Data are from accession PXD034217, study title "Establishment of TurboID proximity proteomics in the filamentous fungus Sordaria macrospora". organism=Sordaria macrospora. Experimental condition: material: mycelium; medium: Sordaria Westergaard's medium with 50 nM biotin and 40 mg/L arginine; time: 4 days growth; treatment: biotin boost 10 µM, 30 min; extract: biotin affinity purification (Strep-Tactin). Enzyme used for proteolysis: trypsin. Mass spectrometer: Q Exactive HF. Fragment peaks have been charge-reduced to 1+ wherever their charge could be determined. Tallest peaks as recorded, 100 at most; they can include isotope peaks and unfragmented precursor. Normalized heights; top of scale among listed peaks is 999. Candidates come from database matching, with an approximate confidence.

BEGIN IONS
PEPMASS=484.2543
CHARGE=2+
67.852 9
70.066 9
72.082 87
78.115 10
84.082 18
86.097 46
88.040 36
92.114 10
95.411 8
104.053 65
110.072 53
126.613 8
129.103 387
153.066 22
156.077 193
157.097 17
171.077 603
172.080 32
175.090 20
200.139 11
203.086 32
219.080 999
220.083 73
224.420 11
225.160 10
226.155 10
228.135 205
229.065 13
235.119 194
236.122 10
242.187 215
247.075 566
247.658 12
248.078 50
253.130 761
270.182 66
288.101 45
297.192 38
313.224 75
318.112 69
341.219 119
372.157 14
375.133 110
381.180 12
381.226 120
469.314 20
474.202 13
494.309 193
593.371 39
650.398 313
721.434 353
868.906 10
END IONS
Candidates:
  DMAGVLKPH [99%]
PTMs: none; Formula: C42H70N12O12S; Intensity explained: 86%; Measured neutral mass: 966.494 Da; Specificity: one end was not made by the enzyme; Order taken from the database: D1-M2
Fragment assignments: 219.080: a2; 253.130: y2; 247.075: b2; 129.103: int. GV-CO; 721.434: y7; 650.398: y6; 242.187: int. LK; 228.135: int. AGV; 235.119: y2-H2O; 156.077: y1; 494.309: y4; 381.226: y3; 341.219: int. AGVL; 375.133: b4; 72.082: imm V; 220.083: a2 13C; 318.112: b3; 270.182: int. GVL; 104.053: imm M; 110.072: imm H; 248.078: b2 13C; 86.097: imm L/I; 593.371: y5; 297.192: y5++; 88.040: a1; 203.086: int. MA; 175.090: int. MA-CO; 84.082: imm K-NH3; 157.097: int. GV; 229.065: b2-H2O; 474.202: b5; 247.658: y4++; 226.155: int. KP; 236.122: y2-H2O 13C; 70.066: imm P